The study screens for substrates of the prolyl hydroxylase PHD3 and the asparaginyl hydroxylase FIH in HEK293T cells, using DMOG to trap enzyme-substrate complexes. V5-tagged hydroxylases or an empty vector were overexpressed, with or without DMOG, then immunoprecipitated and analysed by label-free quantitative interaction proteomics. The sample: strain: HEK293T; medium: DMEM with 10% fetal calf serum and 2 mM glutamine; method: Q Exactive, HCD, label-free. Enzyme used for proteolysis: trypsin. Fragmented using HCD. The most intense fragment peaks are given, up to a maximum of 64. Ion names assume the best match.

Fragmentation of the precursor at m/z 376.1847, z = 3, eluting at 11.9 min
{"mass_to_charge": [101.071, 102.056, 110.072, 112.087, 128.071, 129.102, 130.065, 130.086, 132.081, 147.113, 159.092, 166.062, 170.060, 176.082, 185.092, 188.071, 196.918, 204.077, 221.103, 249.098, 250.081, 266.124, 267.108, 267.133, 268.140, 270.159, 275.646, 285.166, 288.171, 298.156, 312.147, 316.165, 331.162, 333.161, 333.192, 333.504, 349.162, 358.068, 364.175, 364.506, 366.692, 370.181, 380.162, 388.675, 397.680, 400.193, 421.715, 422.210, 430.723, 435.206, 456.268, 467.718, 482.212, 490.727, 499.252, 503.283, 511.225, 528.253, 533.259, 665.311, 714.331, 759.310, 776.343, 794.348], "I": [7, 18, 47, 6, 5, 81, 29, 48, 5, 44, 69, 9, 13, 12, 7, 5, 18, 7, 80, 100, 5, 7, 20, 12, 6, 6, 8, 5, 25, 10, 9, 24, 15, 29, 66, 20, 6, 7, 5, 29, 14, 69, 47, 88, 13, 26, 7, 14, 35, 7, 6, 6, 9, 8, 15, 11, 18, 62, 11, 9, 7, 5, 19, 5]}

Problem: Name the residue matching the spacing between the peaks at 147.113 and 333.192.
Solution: It works out to 186.079, which fits tryptophan (W) (residue mass 186.079).

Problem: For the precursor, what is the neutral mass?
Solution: 1125.532 Da. Working: subtract the proton mass 1.00728 from the m/z, then multiply by 3.

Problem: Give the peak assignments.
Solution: 147.113 is y1 +K, 333.192 is y2 +W, 366.692 is y5²⁺ +RQD, 430.723 is y6²⁺ +Q, 499.252 is y7²⁺ +H, 267.108 is b2 +EH, 794.348 is b6, 397.680 is b6²⁺, 129.102 is y1-H2O, 130.086 is y1-NH3, 316.165 is y2-NH3, 421.715 is y6-H2O²⁺, 422.210 is y6-NH3²⁺, 249.098 is b2-H2O, 533.259 is b4-H2O, 267.133 is b4-H2O²⁺, 331.162 is b5-H2O²⁺, 776.343 is b6-H2O, 388.675 is b6-H2O²⁺, 482.212 is b7-NH3²⁺, 102.056 is a1, 370.181 is precursor-H2O³⁺, 266.124 is internal HQ, 285.166 is internal QR, 400.193 is internal RQD, 528.253 is internal QRQD, 101.071 is imm Q, 110.072 is imm H, 112.087 is imm R-NH3, 159.092 is imm W

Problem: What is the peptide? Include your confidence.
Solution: EHQRQDWK (prob. 99%)

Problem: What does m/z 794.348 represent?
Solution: Peak m/z 794.348 -> b6: the first 6 residues (EHQRQD), charge 1+.

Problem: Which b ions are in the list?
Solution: b2 and b6.

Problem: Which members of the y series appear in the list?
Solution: y1, y2, y5, y6 and y7.

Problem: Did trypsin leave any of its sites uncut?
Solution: 1 skipped, after R4.